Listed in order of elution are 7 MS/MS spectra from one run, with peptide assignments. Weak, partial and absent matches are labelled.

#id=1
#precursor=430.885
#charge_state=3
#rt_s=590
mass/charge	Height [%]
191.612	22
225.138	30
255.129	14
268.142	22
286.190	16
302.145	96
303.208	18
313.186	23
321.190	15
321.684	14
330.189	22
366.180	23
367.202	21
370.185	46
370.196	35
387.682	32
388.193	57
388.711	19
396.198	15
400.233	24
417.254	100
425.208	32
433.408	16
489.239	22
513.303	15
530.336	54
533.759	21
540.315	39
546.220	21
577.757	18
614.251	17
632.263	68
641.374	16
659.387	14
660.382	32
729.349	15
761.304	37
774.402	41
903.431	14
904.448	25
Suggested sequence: none found

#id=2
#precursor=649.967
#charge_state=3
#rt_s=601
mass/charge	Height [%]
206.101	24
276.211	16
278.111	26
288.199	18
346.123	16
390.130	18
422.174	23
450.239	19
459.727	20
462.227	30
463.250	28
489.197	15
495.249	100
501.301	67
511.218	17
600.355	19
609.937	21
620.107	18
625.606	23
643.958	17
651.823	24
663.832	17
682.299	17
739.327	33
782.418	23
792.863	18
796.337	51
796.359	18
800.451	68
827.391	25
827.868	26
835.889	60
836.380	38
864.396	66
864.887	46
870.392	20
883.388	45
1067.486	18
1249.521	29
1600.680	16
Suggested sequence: (+57.02)-YGSGGGSKGGSISGGGYGSGGGK
P(correct): 0.35
Alternative assignments: something else - 0.65
Fragment assignments: 864.396 = y22^2+; 835.889 = y21^2+; 883.388 = y11; 739.327 = y9; 462.227 = y6; 1249.521 = b15-NH3; 278.111 = b2; 827.391 = y21-NH3^2+; 422.174 = b4; 796.359 = y10; 643.958 = precursor-H2O^3+

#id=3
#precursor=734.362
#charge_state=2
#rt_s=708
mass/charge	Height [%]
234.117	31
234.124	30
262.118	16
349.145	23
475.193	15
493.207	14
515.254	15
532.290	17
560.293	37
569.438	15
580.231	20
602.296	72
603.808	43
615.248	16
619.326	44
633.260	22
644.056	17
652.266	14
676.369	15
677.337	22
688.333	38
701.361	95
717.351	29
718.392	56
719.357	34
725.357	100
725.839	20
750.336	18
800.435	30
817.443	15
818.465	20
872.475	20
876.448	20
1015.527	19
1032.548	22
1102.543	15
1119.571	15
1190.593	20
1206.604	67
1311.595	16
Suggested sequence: (+57.02)-GFSSGSAVVSGGSRR
P(correct): 0.90
Alternative assignments: nothing close
Modified residues: carbamidomethylation on the N-terminus; Cleavages seen: 10 of 14
Fragment assignments: 725.357 = precursor-H2O^2+; 701.361 = y7-NH3; 602.296 = y6-NH3; 1206.604 = y13; 718.392 = y7; 619.326 = y6; 603.808 = y13^2+; 560.293 = y12^2+; 800.435 = y8-NH3; 234.124 = a2; 349.145 = b3; 1032.548 = y11; 677.337 = y14^2+; 633.260 = b7-H2O; 580.231 = b6; 725.839 = precursor-NH3^2+; 1015.527 = y11-NH3; 750.336 = b8; 532.290 = y5; 262.118 = b2; 817.443 = y8; 1102.543 = y12-NH3; 475.193 = b5-H2O; 515.254 = y5-NH3; 1119.571 = y12; 493.207 = b5

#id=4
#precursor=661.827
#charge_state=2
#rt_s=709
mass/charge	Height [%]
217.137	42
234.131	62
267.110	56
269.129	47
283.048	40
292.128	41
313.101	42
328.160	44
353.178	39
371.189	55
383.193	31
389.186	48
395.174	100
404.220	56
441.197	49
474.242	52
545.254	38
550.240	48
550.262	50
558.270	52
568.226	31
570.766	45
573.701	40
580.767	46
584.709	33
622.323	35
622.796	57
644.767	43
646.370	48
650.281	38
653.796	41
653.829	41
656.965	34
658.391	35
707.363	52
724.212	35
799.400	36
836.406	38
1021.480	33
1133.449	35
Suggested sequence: not identified

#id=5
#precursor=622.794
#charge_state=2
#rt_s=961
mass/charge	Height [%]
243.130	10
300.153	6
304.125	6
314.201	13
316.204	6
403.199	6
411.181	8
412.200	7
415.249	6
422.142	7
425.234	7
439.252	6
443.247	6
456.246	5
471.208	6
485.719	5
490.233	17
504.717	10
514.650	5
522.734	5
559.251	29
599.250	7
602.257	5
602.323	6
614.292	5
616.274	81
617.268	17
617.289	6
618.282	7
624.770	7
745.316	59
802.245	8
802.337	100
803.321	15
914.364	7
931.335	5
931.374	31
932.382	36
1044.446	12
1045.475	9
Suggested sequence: SLLEGEGS(-18.01)SGGGGR
P(correct): 0.90
Alternative assignments: nothing close
Modified residues: dehydration on S8; Cleavages seen: 8 of 13
Fragment assignments: 802.337 = y10; 616.274 = y8; 745.316 = y9; 932.382 = y11 isotope; 931.374 = y11; 559.251 = y7; 490.233 = y6; 314.201 = b3; 243.130 = internal-LE; 599.250 = y8-NH3; 425.234 = b4-H2O; 403.199 = y5; 300.153 = internal-LEG; 443.247 = b4; 415.249 = a4; 522.734 = y12^2+

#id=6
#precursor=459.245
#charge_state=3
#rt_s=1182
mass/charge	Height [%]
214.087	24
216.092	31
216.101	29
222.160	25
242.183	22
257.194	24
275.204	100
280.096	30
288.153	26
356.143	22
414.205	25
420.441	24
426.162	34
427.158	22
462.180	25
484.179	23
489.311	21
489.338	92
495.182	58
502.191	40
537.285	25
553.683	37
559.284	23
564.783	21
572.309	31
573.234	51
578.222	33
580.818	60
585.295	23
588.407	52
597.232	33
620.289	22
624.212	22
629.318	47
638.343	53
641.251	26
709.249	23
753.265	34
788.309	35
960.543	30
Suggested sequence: TNAENE(-18.01)FVTIKK
P(correct): 0.65
Alternative assignments: TNAE(-18.01)NEFVTIKK - 0.20; something else - 0.15
Localization is not certain.
Fragment assignments (best match): 275.204 = y2; 489.338 = y4; 580.818 = y10^2+; 588.407 = y5; 629.318 = y11-NH3^2+; 502.191 = internal-ENE(-18.01)F; 788.309 = b7; 426.162 = internal-AENE(-18.01); 572.309 = y10-NH3^2+; 960.543 = y8; 216.101 = b2; 641.251 = b6; 257.194 = y2-H2O

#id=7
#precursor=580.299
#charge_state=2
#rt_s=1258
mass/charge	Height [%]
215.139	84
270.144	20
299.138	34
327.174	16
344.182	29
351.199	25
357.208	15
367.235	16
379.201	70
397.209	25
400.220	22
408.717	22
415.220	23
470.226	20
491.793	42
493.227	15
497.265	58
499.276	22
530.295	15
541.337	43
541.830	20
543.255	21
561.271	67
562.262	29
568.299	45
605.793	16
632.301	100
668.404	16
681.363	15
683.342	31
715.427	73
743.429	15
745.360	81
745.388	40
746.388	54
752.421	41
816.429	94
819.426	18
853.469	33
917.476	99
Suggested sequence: EITALAPS(-18.01)TM(+15.99)K
P(correct): 0.50
Alternative assignments: EITALAPST(-18.01)M(+15.99)K - 0.35; something else - 0.15
Localization is not certain.
Fragment assignments (best match): 632.301 = y6; 917.476 = y9; 816.429 = y8; 215.139 = a2; 561.271 = y5; 745.388 = y7; 344.182 = b3; 397.209 = b4-H2O; 415.220 = b4; 400.220 = y4-CH4SO; 408.717 = y8^2+; 543.255 = y5-H2O

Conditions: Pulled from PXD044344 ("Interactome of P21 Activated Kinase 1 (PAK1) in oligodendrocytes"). The sample comes from Rattus norvegicus. RIPA lysates of primary rat oligodendrocytes (4 days in vitro); anti-PAK1 immunoprecipitation on protein A/G magnetic beads; short SDS-PAGE, in-gel trypsin digestion, C18 StageTips; nanoElute C18 (Aurora 25 cm) on timsTOF Pro, DDA-PASEF. Conditions of this sample: material: primary oligodendrocyte culture cells; treatment: anti-PAK1 immunoprecipitation; time: 4 days in vitro; extract: PAK1 immunoprecipitate, in-gel trypsin digest. Digestion of the proteins employed trypsin. The peptides were measured on timsTOF Pro.